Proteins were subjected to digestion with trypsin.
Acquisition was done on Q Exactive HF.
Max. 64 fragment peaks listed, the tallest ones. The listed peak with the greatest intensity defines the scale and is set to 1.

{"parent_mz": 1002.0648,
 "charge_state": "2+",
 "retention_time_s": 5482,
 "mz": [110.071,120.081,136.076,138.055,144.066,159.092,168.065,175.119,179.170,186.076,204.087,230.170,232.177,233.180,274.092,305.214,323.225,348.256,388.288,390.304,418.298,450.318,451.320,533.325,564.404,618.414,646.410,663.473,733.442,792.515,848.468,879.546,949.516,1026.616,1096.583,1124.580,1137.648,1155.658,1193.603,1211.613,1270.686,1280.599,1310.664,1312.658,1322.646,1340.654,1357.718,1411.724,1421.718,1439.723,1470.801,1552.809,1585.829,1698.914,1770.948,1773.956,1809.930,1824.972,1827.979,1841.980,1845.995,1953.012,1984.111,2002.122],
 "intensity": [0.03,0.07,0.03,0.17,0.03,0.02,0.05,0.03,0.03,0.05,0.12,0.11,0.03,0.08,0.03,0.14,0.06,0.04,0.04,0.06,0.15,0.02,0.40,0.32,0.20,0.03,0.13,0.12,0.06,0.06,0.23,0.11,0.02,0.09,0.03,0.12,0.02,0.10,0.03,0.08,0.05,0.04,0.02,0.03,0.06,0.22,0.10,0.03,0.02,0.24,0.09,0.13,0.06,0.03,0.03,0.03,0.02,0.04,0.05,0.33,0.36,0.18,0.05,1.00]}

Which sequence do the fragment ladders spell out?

The uncharged mass of the precursor at m/z 1002.0648 (2+) is 2002.115 Da.

In the y series, reading runs from the C-terminus and begins at water plus a proton (19.018):
y1 451.320: +432.302 = K(+304.21)
y2 564.404: +113.084 = L/I
y3 663.473: +99.069 = V
y4 792.515: +129.042 = E
y5 879.546: +87.031 = S
y6 1026.616: +147.070 = F
y7 1155.658: +129.042 = E
y8 1270.686: +115.028 = D
y9 1357.718: +87.032 = S
y10 1470.801: +113.083 = L/I
y11 1585.829: +115.028 = D
From the end of the y ladder to the whole peptide (MH+): 417.29 = L/I with the terminal +304.21

Reading from the N-terminal end, the b series starts at a proton (1.007):
b1 418.298: +417.291 = L/I with the terminal +304.21
b2 533.325: +115.027 = D
b3 646.410: +113.085 = L/I
b4 733.442: +87.032 = S
b5 848.468: +115.026 = D
b7 1124.580: +276.112 = a gap consistent with E + F
b8 1211.613: +87.033 = S
b9 1340.654: +129.041 = E
b10 1439.723: +99.069 = V
b11 1552.809: +113.086 = L/I
Interval from the last b ion to the full peptide (MH+ less H2O): 432.30 = K(+304.21)

Assigned peptide (+304.21)-LDISDEFSEVIK(+304.21), theoretical mass 2002.112 Da. Caveat: nothing in these steps tells L from I.

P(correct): 99%
Marked peaks: imm. F at 120.081, whole tag at 305.214, a1 at 390.304, b1 at 418.298, y1 at 451.320, b2 at 533.325, y2 at 564.404, a3 at 618.414, b3 at 646.410, y3 at 663.473, b4 at 733.442, y4 at 792.515, b5 at 848.468, y5 at 879.546, y6 at 1026.616, a7 at 1096.583, b7 at 1124.580, y7-H2O at 1137.648, y7 at 1155.658, b8-H2O at 1193.603, b8 at 1211.613, y8 at 1270.686, a9 at 1312.658, b9-H2O at 1322.646, b9 at 1340.654, y9 at 1357.718, a10 at 1411.724, b10-H2O at 1421.718, b10 at 1439.723, y10 at 1470.801, b11 at 1552.809, y11 at 1585.829